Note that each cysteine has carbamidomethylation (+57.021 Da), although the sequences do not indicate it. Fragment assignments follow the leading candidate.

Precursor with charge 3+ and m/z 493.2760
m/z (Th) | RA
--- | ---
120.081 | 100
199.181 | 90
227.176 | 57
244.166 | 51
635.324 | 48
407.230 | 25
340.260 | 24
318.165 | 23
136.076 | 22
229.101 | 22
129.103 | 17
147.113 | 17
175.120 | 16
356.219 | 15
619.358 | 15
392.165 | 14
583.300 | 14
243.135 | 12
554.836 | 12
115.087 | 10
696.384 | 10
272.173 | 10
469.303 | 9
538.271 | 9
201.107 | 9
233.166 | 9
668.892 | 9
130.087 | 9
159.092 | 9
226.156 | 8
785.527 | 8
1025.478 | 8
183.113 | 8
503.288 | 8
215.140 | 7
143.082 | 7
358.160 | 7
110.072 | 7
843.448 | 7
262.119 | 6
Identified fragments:
* 147.11 = y1
* 244.17 = y2
* 407.23 = y3
* 538.27 = y4
* 635.32 = y5
* 318.17 = y5++
* 1025.48 = y8
* 227.18 = b2
* 340.26 = b3
* 129.10 = y1-H2O
* 130.09 = y1-NH3
* 226.16 = y2-H2O
* 199.18 = a2
* 201.11 = PM-CO internal
* 215.14 = IE-CO internal
* 229.10 = PM internal
* 243.14 = IE internal
* 262.12 = FN internal
* 356.22 = IIE internal
* 392.17 = PMY internal
* 469.30 = IIIE internal
* 503.29 = IIEF internal
* 120.08 = imm(F)
* 136.08 = imm(Y)
Leading candidate: IIIIEFNPMYPK
Confidence: very high, 99%
Modified residues: none
Elemental formula: C72H112N14O17S
Calculated monoisotopic mass: 1476.8051 Da
Share of listed intensity explained: 80%
Cleavages seen: 8 of 11
Protein match: Transmembrane protease serine 4 (TMPRSS4, Q9NRS4)
Taxon: Homo sapiens
Observed mass: 1476.806 Da

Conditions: Species: Homo sapiens. Recorded for this sample: material: bladder tissue; method: LC-MS/MS, Q Exactive HF. Enzyme used for proteolysis: trypsin. Fragmentation by HCD.